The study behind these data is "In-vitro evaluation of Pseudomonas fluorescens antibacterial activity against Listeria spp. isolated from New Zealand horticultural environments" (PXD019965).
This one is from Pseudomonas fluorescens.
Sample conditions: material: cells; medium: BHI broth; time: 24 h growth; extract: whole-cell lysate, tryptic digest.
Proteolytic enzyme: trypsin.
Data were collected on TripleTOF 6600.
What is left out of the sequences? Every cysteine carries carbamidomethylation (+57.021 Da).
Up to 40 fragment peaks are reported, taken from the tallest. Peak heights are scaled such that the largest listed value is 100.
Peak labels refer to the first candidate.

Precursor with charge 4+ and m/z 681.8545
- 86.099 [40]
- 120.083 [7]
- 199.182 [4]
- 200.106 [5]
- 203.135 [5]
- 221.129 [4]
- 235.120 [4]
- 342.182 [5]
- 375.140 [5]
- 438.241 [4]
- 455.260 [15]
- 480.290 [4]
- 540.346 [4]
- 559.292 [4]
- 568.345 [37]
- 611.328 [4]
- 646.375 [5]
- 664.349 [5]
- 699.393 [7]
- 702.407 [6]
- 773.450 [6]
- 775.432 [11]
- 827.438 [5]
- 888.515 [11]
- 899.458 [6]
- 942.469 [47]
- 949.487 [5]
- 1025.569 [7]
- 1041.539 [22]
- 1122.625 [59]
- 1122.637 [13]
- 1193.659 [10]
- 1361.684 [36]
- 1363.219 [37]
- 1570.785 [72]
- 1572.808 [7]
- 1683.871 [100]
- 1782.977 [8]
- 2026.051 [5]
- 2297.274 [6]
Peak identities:
- imm(L/I), 86.099
- imm(F), 120.083
- PH internal, 235.120
- b4+, 342.182
- b5+, 455.260
- a6+, 540.346
- b6+, 568.345
- b7+, 699.393
- y6+, 775.432
- b8+, 827.438
- y7+, 888.515
- b9+, 942.469
- y16++, 949.487
- y8+, 1025.569
- b10+, 1041.539
- y9+, 1122.625
- y10+, 1193.659
- y13+, 1570.785
- y14+, 1683.871
Potential peptides:
1) AAAQLIMQDVIDDFAPHIETEIKR [confident, 99%]
Mods: none; Molecular formula: C120H194N32O38S; Precursor mass error: -2.3 ppm; Cleavages seen: 13 of 23; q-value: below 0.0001